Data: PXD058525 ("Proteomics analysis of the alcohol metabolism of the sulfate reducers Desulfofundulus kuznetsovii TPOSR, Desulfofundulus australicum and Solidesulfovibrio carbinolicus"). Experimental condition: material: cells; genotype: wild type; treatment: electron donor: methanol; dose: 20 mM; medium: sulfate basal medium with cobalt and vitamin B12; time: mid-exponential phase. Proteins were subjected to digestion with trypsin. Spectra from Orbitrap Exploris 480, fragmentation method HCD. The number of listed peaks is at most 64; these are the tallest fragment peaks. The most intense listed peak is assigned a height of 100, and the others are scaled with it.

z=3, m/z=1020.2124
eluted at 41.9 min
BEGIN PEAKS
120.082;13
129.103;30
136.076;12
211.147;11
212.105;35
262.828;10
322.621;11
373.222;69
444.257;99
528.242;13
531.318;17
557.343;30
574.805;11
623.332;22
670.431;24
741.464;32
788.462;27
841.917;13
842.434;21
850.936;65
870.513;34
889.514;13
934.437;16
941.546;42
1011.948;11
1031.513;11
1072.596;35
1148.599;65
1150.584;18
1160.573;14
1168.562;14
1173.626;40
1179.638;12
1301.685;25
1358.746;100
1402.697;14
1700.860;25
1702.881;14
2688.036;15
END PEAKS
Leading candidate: KLFAASGLTGSDPLPNSTQTMAEALLAPTR
Match confidence: 99%
Monoisotopic mass: 3057.5805 Da | Error: +11.4 ppm | Share of listed intensity explained: 80% | Protein: Phosphoribosylformylglycinamidine cyclo-ligase (purM, A0A4P6HQ43) | Order taken from the database: K1-L8, G10-D12, P15-T18, P28-R30
Peak assignments:
y3	373.222
y4	444.257
y5	557.343
y6	670.431
y7	741.464
y8	870.513
y9	941.546
y10	1072.596
y11	1173.626
y12	1301.685
y16	1700.860
y16++	850.936
b8	788.462
b9	889.514
b12	1148.599
b12++	574.805
b13++	623.332
b14	1358.746
y16-H2O++	841.917
y16-NH3++	842.434
b23-H2O++	1150.584
internal PN	212.105
internal PNSTQ	528.242
imm(F)	120.082